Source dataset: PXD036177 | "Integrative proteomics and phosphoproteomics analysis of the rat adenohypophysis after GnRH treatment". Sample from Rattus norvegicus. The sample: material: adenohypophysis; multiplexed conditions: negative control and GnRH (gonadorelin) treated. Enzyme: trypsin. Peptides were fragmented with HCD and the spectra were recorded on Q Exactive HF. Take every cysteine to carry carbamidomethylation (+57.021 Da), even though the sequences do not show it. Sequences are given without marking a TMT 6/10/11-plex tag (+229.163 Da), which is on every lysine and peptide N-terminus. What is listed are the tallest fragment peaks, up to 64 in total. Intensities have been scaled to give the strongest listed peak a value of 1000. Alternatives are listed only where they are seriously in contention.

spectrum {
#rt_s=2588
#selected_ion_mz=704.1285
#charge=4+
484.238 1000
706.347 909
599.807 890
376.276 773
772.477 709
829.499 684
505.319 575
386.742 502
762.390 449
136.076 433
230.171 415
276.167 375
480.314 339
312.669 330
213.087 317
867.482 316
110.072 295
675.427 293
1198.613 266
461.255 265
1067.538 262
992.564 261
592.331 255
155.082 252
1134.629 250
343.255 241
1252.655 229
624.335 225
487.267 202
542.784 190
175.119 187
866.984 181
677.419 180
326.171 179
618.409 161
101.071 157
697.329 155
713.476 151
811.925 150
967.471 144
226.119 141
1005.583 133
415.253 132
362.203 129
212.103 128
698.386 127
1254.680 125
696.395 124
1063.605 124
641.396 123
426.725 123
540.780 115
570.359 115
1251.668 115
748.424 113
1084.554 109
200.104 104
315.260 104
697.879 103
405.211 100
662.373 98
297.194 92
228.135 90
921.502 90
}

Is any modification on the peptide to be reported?
Negative.

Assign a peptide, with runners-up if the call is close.
IHPATGDYNPDLVQAYGPGLEK
Match confidence: very strong, 99%

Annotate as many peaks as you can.
- imm(Q), 101.071
- imm(H), 110.072
- imm(Y), 136.076
- internal GP, 155.082
- internal QA, 200.104
- internal NP, 212.103
- internal PD, 213.087
- internal VQ, 228.135
- tag ion, 230.171
- a_1, 315.260
- internal PDL, 326.171
- b_1, 343.255
- y_1, 376.276
- y_5^2, 386.742
- y_6^2, 415.253
- b_7^2, 461.255
- b_2, 480.314
- y_2, 505.319
- b_8^2, 542.784
- b_9^2, 599.807
- y_3, 618.409
- internal PDLVQA, 624.335
- y_4, 675.427
- b_11-NH3^2, 697.329
- b_12^2, 762.390
- y_5, 772.477
- b_13^2, 811.925
- y_6, 829.499
- b_7, 921.502
- y_7, 992.564
- y_8, 1063.605
- b_8, 1084.554
- b_9, 1198.613

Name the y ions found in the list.
y1, y2, y3, y4, y5, y6, y7 and y8.

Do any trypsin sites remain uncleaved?
Count: 0.

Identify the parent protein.
Filamin B (Flnb, A0A0G2JXT8), residues 636 to 657.

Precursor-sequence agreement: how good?
The calculated m/z comes out at 704.1273, for an error of +1.7 ppm.